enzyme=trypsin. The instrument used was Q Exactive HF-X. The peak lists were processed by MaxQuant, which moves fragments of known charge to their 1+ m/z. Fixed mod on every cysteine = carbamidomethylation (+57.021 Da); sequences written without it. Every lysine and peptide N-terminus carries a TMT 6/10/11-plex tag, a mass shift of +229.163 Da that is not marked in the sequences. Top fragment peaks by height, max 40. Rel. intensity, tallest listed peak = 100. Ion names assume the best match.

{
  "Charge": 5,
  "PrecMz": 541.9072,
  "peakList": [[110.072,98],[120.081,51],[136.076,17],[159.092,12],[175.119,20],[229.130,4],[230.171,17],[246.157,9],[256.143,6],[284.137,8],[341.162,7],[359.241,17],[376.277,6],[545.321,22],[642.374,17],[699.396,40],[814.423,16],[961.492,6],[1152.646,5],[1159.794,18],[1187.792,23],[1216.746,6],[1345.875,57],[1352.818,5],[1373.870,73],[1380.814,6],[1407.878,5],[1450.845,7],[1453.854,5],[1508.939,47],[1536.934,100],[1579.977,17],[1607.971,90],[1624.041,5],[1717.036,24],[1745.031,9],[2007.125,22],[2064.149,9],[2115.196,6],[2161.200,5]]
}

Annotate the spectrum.
175.119 y1, 246.157 y2, 359.241 y3, 545.321 y4, 642.374 y5, 699.396 y6, 814.423 y7, 961.492 y8, 1187.792 b4, 1373.870 b5, 1536.934 b6, 1607.971 b7, 1745.031 b8, 2007.125 b10, 2064.149 b11, 2161.200 b12, 229.130 y2-NH3, 1159.794 a4, 1345.875 a5, 1508.939 a6, 1579.977 a7, 1717.036 a8, 341.162 int(GPW), 110.072 H immonium, 120.081 F immonium, 136.076 Y immonium, 159.092 W immonium, 230.171 tag ion

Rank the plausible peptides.
KKGWWYAHFDGPWIAR
Reliability: almost certain

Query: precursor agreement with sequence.
The m/z should be 541.9073 in theory, so the error is -0.1 ppm.

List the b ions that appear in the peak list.
b4, b5, b6, b7, b8, b10, b11 and b12.

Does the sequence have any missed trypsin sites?
The number of missed sites is 2: after K1 and K2.

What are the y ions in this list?
y1, y2, y3, y4, y5, y6, y7 and y8.